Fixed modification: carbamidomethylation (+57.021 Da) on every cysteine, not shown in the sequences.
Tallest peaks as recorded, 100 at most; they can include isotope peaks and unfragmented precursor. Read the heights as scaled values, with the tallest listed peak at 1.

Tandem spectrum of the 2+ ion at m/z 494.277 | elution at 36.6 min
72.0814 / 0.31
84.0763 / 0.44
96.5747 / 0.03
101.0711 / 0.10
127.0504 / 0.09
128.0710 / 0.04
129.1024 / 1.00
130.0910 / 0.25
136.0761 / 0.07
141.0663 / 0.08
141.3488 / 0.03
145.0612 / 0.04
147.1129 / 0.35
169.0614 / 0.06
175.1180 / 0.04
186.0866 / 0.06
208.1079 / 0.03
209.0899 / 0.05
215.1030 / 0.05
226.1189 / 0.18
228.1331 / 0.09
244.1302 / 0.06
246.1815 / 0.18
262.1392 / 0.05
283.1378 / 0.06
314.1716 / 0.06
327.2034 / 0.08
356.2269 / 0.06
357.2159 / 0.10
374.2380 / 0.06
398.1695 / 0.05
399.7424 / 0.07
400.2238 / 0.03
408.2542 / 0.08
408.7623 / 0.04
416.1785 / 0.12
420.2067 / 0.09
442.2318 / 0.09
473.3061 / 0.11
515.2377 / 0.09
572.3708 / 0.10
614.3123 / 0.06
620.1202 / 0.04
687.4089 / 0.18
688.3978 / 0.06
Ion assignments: y1 +K (147.1129) | y2 +V (246.1815) | y3 +Q (374.2380) | y4 +V (473.3061) | y5 +V (572.3708) | y6 +D (687.4089) | y7^2 +K (408.2542) | b4 (416.1785) | b5 +V (515.2377) | b6 +V (614.3123) | y1-H2O (129.1024) | y3-H2O (356.2269) | y3-NH3 (357.2159) | y7-NH3^2 (399.7424) | b3-H2O (283.1378) | b4-H2O (398.1695) | a2 (145.0612) | int. DVV (314.1716) | int. VVQ (327.2034) | int. DVVQ (442.2318) | V immonium (72.0814) | Q immonium (101.0711)
Leading candidate: GDKDVVQVK, 0.99
Matched intensity: 63%
From protein: Tryptophan synthase beta chain (trpB, Q04IY9)
Location: 384-392
Species: Streptococcus pneumoniae
Neutral mass: 986.539 Da
Order not shown by the fragments: G1-D2

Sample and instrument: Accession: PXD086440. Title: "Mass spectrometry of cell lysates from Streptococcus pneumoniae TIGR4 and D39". The study's record names Streptococcus pneumoniae TIGR4 and Streptococcus pneumoniae D39. Cell lysates of Streptococcus pneumoniae strains TIGR4, a TIGR4 prp deletion mutant and D39 were fractionated by size-exclusion chromatography to identify an unknown protease. Protein bands from SDS-PAGE of the collected fractions were excised and identified by LC-MS/MS. Protease for the digest: trypsin. The spectra were recorded on Q Exactive HF.